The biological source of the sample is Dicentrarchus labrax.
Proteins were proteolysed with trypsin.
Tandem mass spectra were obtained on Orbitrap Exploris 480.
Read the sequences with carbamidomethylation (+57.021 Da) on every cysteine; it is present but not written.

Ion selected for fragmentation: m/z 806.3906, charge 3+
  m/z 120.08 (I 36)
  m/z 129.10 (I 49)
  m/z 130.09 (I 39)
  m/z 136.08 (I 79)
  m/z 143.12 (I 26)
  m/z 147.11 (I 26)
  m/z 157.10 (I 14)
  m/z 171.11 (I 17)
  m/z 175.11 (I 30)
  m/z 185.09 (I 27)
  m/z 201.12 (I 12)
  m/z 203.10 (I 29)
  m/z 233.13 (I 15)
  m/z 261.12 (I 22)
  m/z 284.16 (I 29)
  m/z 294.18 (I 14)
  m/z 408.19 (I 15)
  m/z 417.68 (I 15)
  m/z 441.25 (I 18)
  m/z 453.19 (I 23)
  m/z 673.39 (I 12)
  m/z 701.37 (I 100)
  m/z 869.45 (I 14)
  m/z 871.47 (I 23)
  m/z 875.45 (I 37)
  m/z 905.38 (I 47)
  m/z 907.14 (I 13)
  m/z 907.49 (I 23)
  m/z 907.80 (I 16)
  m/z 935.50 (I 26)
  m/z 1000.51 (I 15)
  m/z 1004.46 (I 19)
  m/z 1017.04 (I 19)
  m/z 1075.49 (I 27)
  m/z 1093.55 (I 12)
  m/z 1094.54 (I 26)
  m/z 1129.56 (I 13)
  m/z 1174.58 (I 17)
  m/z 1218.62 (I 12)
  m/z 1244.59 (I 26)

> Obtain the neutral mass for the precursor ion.
Computed: 2416.150 Da. Method: (m/z − 1.00728) × 3.

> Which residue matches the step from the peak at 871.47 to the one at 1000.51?
They sit 129.04 apart, and that matches glutamate (E) (residue mass 129.04).

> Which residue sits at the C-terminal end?
Lysine, i.e. K.

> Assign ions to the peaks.
* 147.11 = y1 +K
* 294.18 = y2 +F
* 441.25 = y3 +F
* 701.37 = y5 +PY
* 871.47 = y7 +GI
* 1000.51 = y8 +E
* 1129.56 = y9 +E
* 417.68 = b7 2+
* 905.38 = b8 +A
* 453.19 = b8 2+
* 1004.46 = b9 +V
* 1075.49 = b10 +A
* 1174.58 = b11 +V
* 129.10 = y1-H2O
* 130.09 = y1-NH3
* 143.12 = internal GL-CO
* 171.11 = internal GL
* 233.13 = internal PY-CO
* 261.12 = internal PY
* 408.19 = internal PYF
* 120.08 = imm(F)
* 136.08 = imm(Y)

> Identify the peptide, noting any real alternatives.
CKGLEMDAVAVNEEGIPYFFK - 99%

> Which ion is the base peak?
m/z 701.37 is labelled y5, which refers to the last 5 residues (PYFFK), charge 1+.